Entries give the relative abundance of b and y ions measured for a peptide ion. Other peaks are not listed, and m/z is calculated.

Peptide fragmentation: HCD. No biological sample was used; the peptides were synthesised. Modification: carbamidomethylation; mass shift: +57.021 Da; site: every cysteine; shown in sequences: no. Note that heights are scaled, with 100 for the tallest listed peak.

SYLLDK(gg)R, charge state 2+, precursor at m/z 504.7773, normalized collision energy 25
175.12, 4 y1
251.10, 71 b2
364.19, 38 b3
379.73, 29 y5++
417.26, 24 y2
461.26, 7 y6++
477.27, 5 b4
532.28, 47 y3
592.30, 3 b5
645.37, 84 y4
758.45, 100 y5

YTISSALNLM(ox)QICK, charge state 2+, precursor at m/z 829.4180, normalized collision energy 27
147.11, 16 y1
265.12, 65 b2
307.14, 63 y2
378.20, 7 b3
420.23, 24 y3
465.23, 14 b4
518.27, 6 y8++
548.29, 27 y4
552.27, 3 b5
597.30, 6 y10++
623.30, 15 b6
640.82, 5 y11++
695.32, 49 y5
697.36, 17 y12++
736.39, 6 b7
808.41, 39 y6
850.43, 5 b8
922.45, 96 y7
963.51, 7 b9
1035.53, 82 y8
1106.57, 52 y9
1110.55, 3 b10
1193.60, 62 y10
1238.61, 2 b11
1280.63, 100 y11
1393.72, 23 y12
1511.72, 6 b13

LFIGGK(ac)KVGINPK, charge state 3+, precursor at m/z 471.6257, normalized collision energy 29
147.11, 8 y1
244.17, 31 y2
261.16, 33 b2
358.21, 7 y3
463.30, 3 y8++
471.29, 3 y4
471.79, 6 b9++
491.81, 11 y9++
520.32, 66 y10++
528.31, 12 y5
576.86, 100 y11++
627.38, 8 y6
650.39, 34 y12++
755.48, 8 y7
1039.63, 8 y10

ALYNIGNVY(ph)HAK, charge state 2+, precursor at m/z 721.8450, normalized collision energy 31
147.11, 29 y1
185.13, 19 b2
348.19, 5 b3
355.21, 6 y3
462.23, 20 b4
491.23, 7 y8++
575.32, 5 b5
598.24, 14 y4
629.78, 14 y10++
811.35, 7 y6
868.37, 100 y7
981.46, 35 y8
1095.50, 27 y9
1258.56, 5 y10

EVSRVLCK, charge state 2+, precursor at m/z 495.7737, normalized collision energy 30
147.11, 66 y1
229.12, 16 b2
307.14, 100 y2
381.72, 15 y6++
420.23, 17 y3
422.72, 2 b7++
431.25, 39 y7++
472.25, 16 b4
519.30, 9 y4
571.32, 25 b5
675.40, 6 y5
684.40, 92 b6
762.43, 93 y6
844.43, 62 b7
861.50, 17 y7

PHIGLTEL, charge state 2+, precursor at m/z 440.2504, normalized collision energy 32
132.10, 93 y1
235.12, 100 b2
348.20, 23 b3
405.22, 36 b4
518.31, 39 b5
619.36, 20 b6
748.40, 21 b7